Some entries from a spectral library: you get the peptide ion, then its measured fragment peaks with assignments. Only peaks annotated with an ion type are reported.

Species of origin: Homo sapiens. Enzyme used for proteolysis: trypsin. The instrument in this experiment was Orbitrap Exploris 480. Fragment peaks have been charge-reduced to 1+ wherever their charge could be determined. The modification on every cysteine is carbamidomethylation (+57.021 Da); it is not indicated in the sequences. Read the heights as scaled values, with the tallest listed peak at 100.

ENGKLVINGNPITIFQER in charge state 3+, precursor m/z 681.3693
1136.600 (rel. int. 5) = b11
1039.547 (rel. int. 53) = b10
1022.527 (rel. int. 12) = b10-NH3
1021.539 (rel. int. 3) = b10-H2O
1003.562 (rel. int. 39) = y8
985.551 (rel. int. 5) = y8-H2O
925.504 (rel. int. 6) = b9
906.509 (rel. int. 13) = y7
793.424 (rel. int. 100) = y6
776.404 (rel. int. 4) = y6-NH3
692.374 (rel. int. 23) = y5
579.291 (rel. int. 27) = y4
432.223 (rel. int. 6) = y3
312.192 (rel. int. 4) = int. PIT
304.164 (rel. int. 2) = y2
294.183 (rel. int. 3) = int. PIT-H2O
285.157 (rel. int. 3) = int. ING
261.160 (rel. int. 4) = int. IF
233.166 (rel. int. 6) = int. IF-CO
215.140 (rel. int. 4) = int. IT
213.161 (rel. int. 2) = int. LV
211.145 (rel. int. 7) = int. PI
187.145 (rel. int. 7) = int. IT-CO
185.166 (rel. int. 3) = int. LV-CO
183.150 (rel. int. 18) = int. PI-CO
175.120 (rel. int. 7) = y1
Reliability: 0.99